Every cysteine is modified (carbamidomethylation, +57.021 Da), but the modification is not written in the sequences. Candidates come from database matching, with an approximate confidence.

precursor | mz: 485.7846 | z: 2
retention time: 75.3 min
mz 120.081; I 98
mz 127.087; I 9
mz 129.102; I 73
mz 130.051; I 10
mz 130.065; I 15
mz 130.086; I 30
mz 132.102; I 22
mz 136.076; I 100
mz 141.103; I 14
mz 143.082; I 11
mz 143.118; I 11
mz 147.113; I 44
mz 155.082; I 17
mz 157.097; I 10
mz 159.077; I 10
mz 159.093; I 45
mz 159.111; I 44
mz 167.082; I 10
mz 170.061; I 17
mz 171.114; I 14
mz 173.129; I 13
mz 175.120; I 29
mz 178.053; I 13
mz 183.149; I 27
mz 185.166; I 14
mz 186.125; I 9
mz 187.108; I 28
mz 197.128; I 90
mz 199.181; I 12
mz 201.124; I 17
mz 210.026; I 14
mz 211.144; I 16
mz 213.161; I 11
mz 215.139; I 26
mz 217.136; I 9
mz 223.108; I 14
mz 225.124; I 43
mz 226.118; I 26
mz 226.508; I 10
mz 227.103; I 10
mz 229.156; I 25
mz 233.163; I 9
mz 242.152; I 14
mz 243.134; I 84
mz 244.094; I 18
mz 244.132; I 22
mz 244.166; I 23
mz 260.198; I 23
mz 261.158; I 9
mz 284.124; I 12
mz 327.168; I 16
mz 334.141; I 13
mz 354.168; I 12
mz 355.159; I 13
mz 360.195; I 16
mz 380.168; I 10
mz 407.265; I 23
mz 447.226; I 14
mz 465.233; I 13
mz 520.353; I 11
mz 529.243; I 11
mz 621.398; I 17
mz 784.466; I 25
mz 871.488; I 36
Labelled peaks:
ion	m/z
y1	147.11
y2	260.20
y3	407.27
y4	520.35
y5	621.40
y6	784.47
y7	871.49
b2	187.11
y1-H2O	129.10
y1-NH3	130.09
a2	159.11
int. SYTL	465.23
imm. F	120.08
imm. Y	136.08
Leading candidate: VSYTLFLK (very strong)
PTMs: none; Molecular formula: C48H75N9O12; Precursor mass error: +1.2 ppm; Bond coverage: 7 of 7; Source protein: non-specific serine/threonine protein kinase (CLA4, A0ABP0B128); Residues the ladder does not order: none

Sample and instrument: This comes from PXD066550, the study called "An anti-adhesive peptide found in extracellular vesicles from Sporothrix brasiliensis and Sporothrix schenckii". Sample origin: Sporothrix sp. Protease for the digest: trypsin. The instrument was Orbitrap Exploris 480, and the fragmentation method was HCD.